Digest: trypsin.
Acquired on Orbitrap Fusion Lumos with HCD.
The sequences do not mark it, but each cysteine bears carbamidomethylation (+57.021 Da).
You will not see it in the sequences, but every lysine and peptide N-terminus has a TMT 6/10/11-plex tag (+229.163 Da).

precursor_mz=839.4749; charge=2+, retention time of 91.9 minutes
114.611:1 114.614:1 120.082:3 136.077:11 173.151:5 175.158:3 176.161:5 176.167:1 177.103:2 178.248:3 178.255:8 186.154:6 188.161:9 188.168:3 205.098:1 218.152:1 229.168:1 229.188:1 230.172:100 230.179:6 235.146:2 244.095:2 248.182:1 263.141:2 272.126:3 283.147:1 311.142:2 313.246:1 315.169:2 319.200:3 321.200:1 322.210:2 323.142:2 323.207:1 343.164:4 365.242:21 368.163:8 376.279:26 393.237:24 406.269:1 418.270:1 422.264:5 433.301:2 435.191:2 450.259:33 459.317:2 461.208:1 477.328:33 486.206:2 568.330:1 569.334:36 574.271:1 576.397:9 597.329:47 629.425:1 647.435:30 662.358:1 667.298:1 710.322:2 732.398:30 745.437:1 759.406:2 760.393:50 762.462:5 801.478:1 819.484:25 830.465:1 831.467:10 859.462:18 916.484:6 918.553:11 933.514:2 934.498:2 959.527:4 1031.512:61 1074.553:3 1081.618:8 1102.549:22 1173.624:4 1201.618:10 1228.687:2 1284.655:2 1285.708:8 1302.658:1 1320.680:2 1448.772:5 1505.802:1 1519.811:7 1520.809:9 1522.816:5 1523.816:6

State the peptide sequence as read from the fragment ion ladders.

The neutral mass of the precursor (m/z 839.4749, 2+) is 1676.935 Da.

Take water plus a proton (19.018) as the start and read the y series from the C-terminus:
y1 376.279: +357.261 = K(+229.16)
y2 477.328: +101.049 = T
y3 576.397: +99.069 = V
y4 647.435: +71.038 = A
y5 762.462: +115.027 = D
y6 819.484: +57.022 = G
y7 918.553: +99.069 = V
y8 1081.618: +163.065 = Y
y9 1228.687: +147.069 = F
y10 1285.708: +57.021 = G
Beyond the last y ion, up to the whole peptide (MH+): 392.23 = Y with the terminal +229.16

b ladder (N-terminus first), start = proton (1.007):
b1 393.237: +392.230 = Y with the terminal +229.16
b2 450.259: +57.022 = G
b3 597.329: +147.070 = F
b4 760.393: +163.064 = Y
b5 859.462: +99.069 = V
b6 916.484: +57.022 = G
b7 1031.512: +115.028 = D
b8 1102.549: +71.037 = A
b9 1201.618: +99.069 = V
b10 1302.658: +101.040 = T
Subtract the last b ion from the whole peptide (MH+, less water): 357.27 = K(+229.16)

Assigned peptide YGFYVGDAVTK, theoretical mass 1676.918 Da.

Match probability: 0.99
Peaks accounted for:
* 376.279 = y1+
* 477.328 = y2+
* 576.397 = y3+
* 647.435 = y4+
* 762.462 = y5+
* 819.484 = y6+
* 918.553 = y7+
* 1081.618 = y8+
* 1228.687 = y9+
* 1285.708 = y10+
* 393.237 = b1+
* 450.259 = b2+
* 597.329 = b3+
* 760.393 = b4+
* 859.462 = b5+
* 916.484 = b6+
* 1031.512 = b7+
* 1102.549 = b8+
* 1201.618 = b9+
* 1302.658 = b10+
* 459.317 = y2-H2O+
* 629.425 = y4-H2O+
* 745.437 = y5-NH3+
* 801.478 = y6-H2O+
* 1284.655 = b10-H2O+
* 365.242 = a1+
* 422.264 = a2+
* 569.334 = a3+
* 732.398 = a4+
* 831.467 = a5+
* 1074.553 = a8+
* 1173.624 = a9+
* 830.465 = precursor-H2O++
* 177.103 = internal GF-CO
* 205.098 = internal GF
* 235.146 = internal YV-CO
* 244.095 = internal GDA
* 263.141 = internal YV
* 272.126 = internal VGD
* 283.147 = internal FY-CO
* 311.142 = internal FY
* 343.164 = internal VGDA
* 368.163 = internal GFY
* 435.191 = internal YVGD
* 120.082 = F immonium
* 136.077 = Y immonium
* 230.172 = tag ion